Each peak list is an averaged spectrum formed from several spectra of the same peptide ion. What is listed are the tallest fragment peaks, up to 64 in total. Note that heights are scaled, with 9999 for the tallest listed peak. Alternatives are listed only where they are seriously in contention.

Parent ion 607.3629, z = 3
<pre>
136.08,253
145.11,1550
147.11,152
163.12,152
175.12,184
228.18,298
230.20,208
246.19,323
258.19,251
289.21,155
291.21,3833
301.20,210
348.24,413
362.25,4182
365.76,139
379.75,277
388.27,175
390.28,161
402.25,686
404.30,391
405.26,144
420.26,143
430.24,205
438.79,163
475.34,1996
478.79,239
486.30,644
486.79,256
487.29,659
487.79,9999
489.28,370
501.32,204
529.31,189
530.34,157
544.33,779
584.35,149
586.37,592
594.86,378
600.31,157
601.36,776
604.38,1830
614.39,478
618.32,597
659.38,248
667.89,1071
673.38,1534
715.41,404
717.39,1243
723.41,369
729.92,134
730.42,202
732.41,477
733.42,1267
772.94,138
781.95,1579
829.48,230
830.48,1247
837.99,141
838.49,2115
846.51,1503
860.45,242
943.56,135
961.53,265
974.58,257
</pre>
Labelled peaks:
145.11: tag ion
230.20: a1
258.19: b1
291.21: y1
362.25: y2
379.75: b4 2+
402.25: internal EK[+144.1021]
475.34: y3
478.79: b6-H2O 2+
486.30: b3
487.79: b6 2+
489.28: internal K[+144.1021]TD
501.32: internal VEK[+144.1021]
544.33: b7 2+
586.37: y4-H2O
601.36: p-H2O 3+
604.38: y4
618.32: internal EK[+144.1021]TD
659.38: y9-NH3 2+
667.89: y9 2+
673.38: b9 2+
715.41: y5-H2O
723.41: y10-H2O 2+
729.92: b10 2+
730.42: b10 2+ iso1
732.41: y10 2+
733.42: y5
772.94: y11-H2O 2+
781.95: y11 2+
829.48: y6-NH3
846.51: y6
961.53: y7
974.58: b6
Leading candidate: [+144.1021]-IVEK[+144.1021]TDIEEIAK[+144.1021] (99%)
Mods: an iTRAQ 4-plex tag on the N-terminus, an iTRAQ 4-plex tag on K4 and an iTRAQ 4-plex tag on K12; Molecular formula: C73[13C]9H142N17[15N]3O25; Monoisotopic mass: 1819.0668 Da; Order not shown by the fragments: none

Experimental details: The sample was sourced from Plasmodium falciparum. Ion dissociation was performed by HCD.